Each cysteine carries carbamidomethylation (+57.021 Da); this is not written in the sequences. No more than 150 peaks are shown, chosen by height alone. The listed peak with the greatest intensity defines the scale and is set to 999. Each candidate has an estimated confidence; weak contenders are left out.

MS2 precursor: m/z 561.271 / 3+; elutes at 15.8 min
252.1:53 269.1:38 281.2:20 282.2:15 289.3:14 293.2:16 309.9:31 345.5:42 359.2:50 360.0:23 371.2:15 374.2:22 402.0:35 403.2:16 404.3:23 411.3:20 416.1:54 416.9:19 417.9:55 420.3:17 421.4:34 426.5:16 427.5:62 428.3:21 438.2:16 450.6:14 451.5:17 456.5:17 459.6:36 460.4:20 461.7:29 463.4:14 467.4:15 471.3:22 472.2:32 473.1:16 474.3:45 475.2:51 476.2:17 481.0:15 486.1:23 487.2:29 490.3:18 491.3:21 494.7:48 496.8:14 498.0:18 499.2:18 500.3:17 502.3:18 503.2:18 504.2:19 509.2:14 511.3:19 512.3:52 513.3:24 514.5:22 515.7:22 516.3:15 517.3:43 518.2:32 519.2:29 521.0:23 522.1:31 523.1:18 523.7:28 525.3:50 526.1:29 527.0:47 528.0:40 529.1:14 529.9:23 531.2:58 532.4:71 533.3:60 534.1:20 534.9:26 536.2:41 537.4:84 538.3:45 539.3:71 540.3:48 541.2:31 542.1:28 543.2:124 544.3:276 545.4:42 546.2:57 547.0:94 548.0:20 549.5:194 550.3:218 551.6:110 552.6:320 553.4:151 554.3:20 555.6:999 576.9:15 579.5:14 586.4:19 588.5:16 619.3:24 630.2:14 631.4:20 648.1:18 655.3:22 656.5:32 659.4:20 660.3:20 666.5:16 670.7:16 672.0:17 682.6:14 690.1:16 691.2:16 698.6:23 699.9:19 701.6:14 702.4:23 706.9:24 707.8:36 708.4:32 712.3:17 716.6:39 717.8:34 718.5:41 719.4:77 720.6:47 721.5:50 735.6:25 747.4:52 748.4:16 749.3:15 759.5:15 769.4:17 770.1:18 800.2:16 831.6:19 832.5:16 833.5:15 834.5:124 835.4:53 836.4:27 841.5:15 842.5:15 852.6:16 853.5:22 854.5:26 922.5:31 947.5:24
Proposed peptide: QIEHQVLSSECHSK
Reliability: firm
Elemental formula: C69H112N22O25S; Calculated monoisotopic mass: 1680.7890 Da; Bonds covered: 5 of 13; Protein: ATPase family AAA domain-containing protein 5 (ATAD5, Q96QE3); Location: 971-984; Taxon: Homo sapiens; Residues whose order the peaks leave open: Q1-V6, C11-K14
Ion assignments: 531.2: y4, 555.6: precursor-H2O 3+, 660.3: y5, 747.4: y6, 748.4: y6 isotope, 834.5: y7, 835.4: y7 isotope, 947.5: y8

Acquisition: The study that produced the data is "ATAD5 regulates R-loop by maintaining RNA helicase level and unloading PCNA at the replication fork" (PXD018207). Sample origin: Homo sapiens. The study asks how ATAD5, a PCNA unloader, limits R-loops at transcription-replication conflicts. Strep-tagged ATAD5 was pulled down from nuclear extracts of transfected HEK293T cells and compared with mock pull-downs to identify interacting proteins such as RNA helicases. Sample details: strain: HEK293T; material: nuclear extract; treatment: bait Strep-tagII-ATAD5; extract: Strep-Tactin pull-down. Cleavage enzyme: trypsin. The mass spectrometer used was Orbitrap Fusion Lumos, with CID as the fragmentation method. Low-resolution MS/MS; allow 0.5 m/z on fragment masses.